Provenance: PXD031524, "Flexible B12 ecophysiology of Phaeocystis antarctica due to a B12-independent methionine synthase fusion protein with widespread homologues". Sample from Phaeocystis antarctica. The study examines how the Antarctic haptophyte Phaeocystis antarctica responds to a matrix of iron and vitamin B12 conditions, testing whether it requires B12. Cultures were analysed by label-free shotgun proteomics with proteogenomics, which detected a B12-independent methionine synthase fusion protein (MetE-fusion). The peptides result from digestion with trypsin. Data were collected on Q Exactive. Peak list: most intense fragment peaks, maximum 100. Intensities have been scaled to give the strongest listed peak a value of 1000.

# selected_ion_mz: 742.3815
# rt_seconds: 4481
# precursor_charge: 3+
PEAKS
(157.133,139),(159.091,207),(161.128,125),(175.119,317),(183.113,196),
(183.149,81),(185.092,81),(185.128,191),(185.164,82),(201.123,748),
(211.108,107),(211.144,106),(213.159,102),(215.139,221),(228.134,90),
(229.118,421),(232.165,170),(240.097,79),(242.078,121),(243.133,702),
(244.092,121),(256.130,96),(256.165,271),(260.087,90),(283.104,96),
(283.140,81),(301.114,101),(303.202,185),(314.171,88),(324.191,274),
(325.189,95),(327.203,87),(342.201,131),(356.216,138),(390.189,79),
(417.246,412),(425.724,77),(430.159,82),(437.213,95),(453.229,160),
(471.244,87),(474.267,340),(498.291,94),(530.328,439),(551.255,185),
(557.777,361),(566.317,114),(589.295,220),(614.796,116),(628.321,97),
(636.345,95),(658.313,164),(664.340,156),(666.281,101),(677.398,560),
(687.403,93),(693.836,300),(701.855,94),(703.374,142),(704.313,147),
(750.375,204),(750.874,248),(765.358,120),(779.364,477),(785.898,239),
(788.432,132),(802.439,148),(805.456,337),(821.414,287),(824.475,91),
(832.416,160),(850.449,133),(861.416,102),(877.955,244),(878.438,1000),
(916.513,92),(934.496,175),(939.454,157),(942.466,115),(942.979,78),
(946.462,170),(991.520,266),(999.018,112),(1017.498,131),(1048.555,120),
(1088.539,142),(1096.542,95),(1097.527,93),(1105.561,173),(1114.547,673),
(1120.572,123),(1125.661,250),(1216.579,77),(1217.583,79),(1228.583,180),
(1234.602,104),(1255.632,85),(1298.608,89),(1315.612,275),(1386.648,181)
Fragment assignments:
175.119,y1
201.123,a2
211.108,b2-H2O
229.118,b2
256.165,LAA internal
283.140,NPA internal
314.171,ELA internal
324.191,b3-H2O
327.203,AALA internal
342.201,b3
356.216,LEL internal
453.229,b4-H2O
471.244,b4
474.267,y4
557.777,y10++
566.317,b5-H2O
589.295,y5
614.796,y11++
658.313,y12++
693.836,y13++
704.313,y6
750.375,y14++
750.874,y14++ iso1
785.898,y15++
821.414,y16++
832.416,y7
877.955,y17++
942.466,y18++
946.462,y8
999.018,y19++
1017.498,y9
1048.555,y20++
1096.542,y10-H2O
1097.527,y10-NH3
1114.547,y10
1228.583,y11
1298.608,y12-NH3
1315.612,y12
1386.648,y13
Hits:
#1 EVLELAALASNPANKDDAIDR, highly likely
Mods: none; Intensity explained: 44%; Bond coverage: 18 of 20; Measured neutral mass: 2224.123 Da; Order taken from the database: A18-D20